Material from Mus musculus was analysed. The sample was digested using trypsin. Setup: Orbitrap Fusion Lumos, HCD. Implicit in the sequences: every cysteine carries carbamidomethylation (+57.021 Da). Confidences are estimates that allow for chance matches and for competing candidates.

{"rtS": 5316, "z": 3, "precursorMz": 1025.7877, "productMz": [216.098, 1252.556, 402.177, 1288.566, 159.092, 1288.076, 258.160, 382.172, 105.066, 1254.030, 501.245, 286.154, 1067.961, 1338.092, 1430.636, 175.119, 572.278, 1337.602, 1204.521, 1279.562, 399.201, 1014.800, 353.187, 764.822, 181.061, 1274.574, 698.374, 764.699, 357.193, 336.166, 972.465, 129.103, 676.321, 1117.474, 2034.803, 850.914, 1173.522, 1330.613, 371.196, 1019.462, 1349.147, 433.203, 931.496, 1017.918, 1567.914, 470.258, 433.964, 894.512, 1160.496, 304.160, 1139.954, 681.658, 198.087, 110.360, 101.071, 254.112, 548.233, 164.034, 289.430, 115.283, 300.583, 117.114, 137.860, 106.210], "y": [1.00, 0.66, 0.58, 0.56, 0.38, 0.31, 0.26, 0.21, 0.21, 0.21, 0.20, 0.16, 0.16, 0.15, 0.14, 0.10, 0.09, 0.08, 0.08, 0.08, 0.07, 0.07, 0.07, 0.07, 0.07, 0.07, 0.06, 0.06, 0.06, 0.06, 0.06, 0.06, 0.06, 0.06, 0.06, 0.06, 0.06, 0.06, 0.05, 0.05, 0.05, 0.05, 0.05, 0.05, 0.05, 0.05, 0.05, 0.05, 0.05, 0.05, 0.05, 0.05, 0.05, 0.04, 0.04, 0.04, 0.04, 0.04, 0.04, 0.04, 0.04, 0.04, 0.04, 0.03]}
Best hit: SQWVAPSSVVLDDEGQNEDDVEKDEER (0.90)
Theoretical neutral mass: 3074.3589 Da; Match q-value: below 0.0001; From protein: Exosome complex exonuclease RRP44 (Dis3, Q9CSH3); Protein positions: 300-326; Organism: Mus musculus; Neutral mass: 3074.341 Da
Ion assignments: 101.071 is immonium Q | 159.092 is immonium W | 175.119 is y1 | 198.087 is b2-H2O | 216.098 is b2 | 286.154 is y2-H2O | 304.160 is y2 | 357.193 is WVA internal | 402.177 is b3 | 433.203 is y3 | 470.258 is PSSVV internal | 501.245 is b4 | 548.233 is y4 | 572.278 is b5 | 676.321 is y5 | 1017.918 is y17²⁺ | 1019.462 is y8 | 1117.474 is y9-NH3 | 1160.496 is y20²⁺ | 1252.556 is y22²⁺ | 1279.562 is y23-NH3²⁺ | 1288.076 is y23²⁺ | 1337.602 is y24²⁺ | 1430.636 is y25²⁺